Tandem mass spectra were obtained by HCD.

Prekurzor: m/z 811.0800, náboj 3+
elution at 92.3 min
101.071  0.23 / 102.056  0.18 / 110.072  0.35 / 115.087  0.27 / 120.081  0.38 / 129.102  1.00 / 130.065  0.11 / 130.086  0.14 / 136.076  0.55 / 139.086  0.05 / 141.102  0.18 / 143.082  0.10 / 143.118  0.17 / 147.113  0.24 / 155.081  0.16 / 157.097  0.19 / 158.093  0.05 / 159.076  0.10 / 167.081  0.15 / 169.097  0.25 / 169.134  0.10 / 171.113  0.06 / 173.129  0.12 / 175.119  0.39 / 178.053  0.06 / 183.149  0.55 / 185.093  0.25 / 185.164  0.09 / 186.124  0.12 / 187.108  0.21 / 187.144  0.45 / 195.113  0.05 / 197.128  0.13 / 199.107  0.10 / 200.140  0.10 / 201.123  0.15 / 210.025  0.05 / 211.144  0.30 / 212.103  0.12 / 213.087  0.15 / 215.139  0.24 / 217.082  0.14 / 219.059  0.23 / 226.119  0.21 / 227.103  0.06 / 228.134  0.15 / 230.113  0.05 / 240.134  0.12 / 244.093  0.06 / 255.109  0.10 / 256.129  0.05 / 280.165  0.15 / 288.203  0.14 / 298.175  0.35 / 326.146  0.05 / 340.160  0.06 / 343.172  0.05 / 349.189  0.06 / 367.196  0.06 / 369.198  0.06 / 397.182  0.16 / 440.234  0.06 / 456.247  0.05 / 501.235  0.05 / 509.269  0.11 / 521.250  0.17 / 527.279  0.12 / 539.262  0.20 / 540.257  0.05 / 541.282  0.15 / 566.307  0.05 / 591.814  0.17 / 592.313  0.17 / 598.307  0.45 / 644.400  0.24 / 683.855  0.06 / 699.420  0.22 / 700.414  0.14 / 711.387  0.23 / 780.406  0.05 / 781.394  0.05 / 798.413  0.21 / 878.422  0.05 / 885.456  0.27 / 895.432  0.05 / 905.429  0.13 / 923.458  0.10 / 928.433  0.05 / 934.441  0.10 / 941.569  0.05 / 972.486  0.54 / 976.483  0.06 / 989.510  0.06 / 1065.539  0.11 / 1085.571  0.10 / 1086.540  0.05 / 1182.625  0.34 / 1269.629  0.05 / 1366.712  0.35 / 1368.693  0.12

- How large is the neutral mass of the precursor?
  Neutral mass: 2430.218 Da; formula: (m/z − 1.00728) × 3.

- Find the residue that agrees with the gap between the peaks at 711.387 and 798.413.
  It works out to 87.026, which fits serine (S) (residue mass 87.032).

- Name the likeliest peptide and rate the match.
  AAGGGGPAPLSSAAPSPLSSSLGTAGHR, high

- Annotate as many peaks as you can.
  175.12 → y1
369.20 → y3
440.23 → y4
541.28 → y5
598.31 → y6
711.39 → y7
798.41 → y8
885.46 → y9
972.49 → y10
1085.57 → y11
1182.63 → y12
591.81 → y12++
1366.71 → y14
683.86 → y14++
143.08 → b2
539.26 → b8
923.46 → b12
1065.54 → b14
158.09 → y1-NH3
780.41 → y8-H2O
781.39 → y8-NH3
521.25 → b8-H2O
976.48 → b13-H2O
115.09 → a2
212.10 → internal GGP
226.12 → internal GPA
230.11 → internal SAA
240.13 → internal AAP
256.13 → internal APS
280.17 → internal PLS-H2O
298.18 → internal PLS
456.25 → internal PLSSA
527.28 → internal PLSSAA
110.07 → imm H
592.31 → y12++ iso1

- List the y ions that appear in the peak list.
  y1, y3, y4, y5, y6, y7, y8, y9, y10, y11, y12 and y14.